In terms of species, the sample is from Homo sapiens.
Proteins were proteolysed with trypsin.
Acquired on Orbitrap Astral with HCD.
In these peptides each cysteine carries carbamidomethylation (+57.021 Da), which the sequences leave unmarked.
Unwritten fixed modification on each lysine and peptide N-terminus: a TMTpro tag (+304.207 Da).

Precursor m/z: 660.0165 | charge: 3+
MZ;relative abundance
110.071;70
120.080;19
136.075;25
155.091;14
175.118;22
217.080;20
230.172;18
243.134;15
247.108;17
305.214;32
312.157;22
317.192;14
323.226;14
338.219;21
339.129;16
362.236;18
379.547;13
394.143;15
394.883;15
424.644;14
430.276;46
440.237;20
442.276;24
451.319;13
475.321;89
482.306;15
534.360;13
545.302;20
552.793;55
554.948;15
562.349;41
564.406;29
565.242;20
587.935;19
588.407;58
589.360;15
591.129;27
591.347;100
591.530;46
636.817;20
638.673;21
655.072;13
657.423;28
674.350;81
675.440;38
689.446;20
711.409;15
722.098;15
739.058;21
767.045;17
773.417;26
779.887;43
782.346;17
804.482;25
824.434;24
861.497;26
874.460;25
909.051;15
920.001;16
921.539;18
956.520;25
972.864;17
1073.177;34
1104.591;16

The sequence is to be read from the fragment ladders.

A neutral mass of 1977.028 Da follows from the precursor at m/z 660.0165 with charge 3+.

y ladder from the C-terminus, baseline water + proton = 19.018:
y1 175.118: +156.100 = R
y3 317.192: +142.074 = perhaps A + A
y4 430.276: +113.084 = L/I
y5 545.302: +115.026 = D
y6 674.350: +129.048 = E
y7 773.417: +99.067 = V
y8 874.460: +101.043 = T
What remains between the final y ion and the whole peptide (MH+)? 1103.57 = a gap (residues unknown)

b series | from N-terminus | start H+ (1.007):
b1 362.236: +361.229 = G with the terminal +304.21
b2 475.321: +113.085 = L/I
b3 588.407: +113.086 = L/I
b4 675.440: +87.033 = S
b5 804.482: +129.042 = E
b6 861.497: +57.015 = G
b8 1104.591: +243.094 = possibly D + Q, or E + N, or G + W

So far the sequence reads GLLSEG<243.094>TVEDL<142.074>R, with masses in place of the unread parts. L is written for L/I.

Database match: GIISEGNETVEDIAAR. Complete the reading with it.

Gap 243.094 -> NE (243.086)
Gap 142.074 -> AA (142.074)
Total: 1977.034 Da calculated, 1977.028 Da from the precursor.

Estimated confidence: 99%
What each peak is:
175.12 y1
305.21 cleaved tag
317.19 y3
362.24 b1
430.28 y4
475.32 b2
545.30 y5
588.41 b3
657.42 b4-H2O
674.35 y6
675.44 b4
773.42 y7
804.48 b5
861.50 b6
874.46 y8
1104.59 b8